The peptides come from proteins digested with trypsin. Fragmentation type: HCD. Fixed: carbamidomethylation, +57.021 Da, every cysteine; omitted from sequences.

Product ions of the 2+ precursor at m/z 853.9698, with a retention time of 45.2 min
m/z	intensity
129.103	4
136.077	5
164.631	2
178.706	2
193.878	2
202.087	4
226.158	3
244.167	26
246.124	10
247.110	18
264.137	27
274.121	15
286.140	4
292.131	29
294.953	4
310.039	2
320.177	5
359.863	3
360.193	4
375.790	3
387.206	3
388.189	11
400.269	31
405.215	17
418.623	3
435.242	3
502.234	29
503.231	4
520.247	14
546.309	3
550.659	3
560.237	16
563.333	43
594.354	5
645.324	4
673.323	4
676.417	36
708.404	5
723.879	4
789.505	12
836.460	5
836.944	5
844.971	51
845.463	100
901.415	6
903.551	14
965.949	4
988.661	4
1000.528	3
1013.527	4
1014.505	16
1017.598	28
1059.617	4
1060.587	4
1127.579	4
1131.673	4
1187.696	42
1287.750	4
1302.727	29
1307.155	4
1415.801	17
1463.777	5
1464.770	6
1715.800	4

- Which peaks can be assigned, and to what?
  y2 +PK 244.167; y3 +R 400.269; y4 +Y 563.333; y5 +I 676.417; y6 +L 789.505; y7 +N 903.551; y8 +N 1017.598; y10 +GL 1187.696; y10++ 594.354; y11 +D 1302.727; y12 +I 1415.801; y12++ 708.404; b2 +QY 292.131; b3 +I 405.215; b4 +D 520.247; b12 1463.777; y1-H2O 129.103; y2-H2O 226.158; y4-NH3 546.309; b2-H2O 274.121; b3-H2O 387.206; b3-NH3 388.189; b4-H2O 502.234; b5-NH3 560.237; b6-NH3 673.323; b8-NH3 901.415; b9-H2O 1013.527; b9-NH3 1014.505; b10-NH3 1127.579; b12-NH3++ 723.879; a2 264.137; precursor-H2O++ 844.971; precursor-NH3++ 845.463; internal IDG 286.140; Imm-Y 136.077; b12 isotope 1464.770

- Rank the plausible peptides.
  QYIDGLNNLIYRPK
Confidence: high, 99%

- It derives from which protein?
  Beta-1,4-galactosyltransferase 6 (B4GALT6, Q9UBX8), residues 345 to 358.

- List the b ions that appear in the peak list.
  b2, b3, b4 and b12.

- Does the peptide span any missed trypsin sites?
  Count: 0.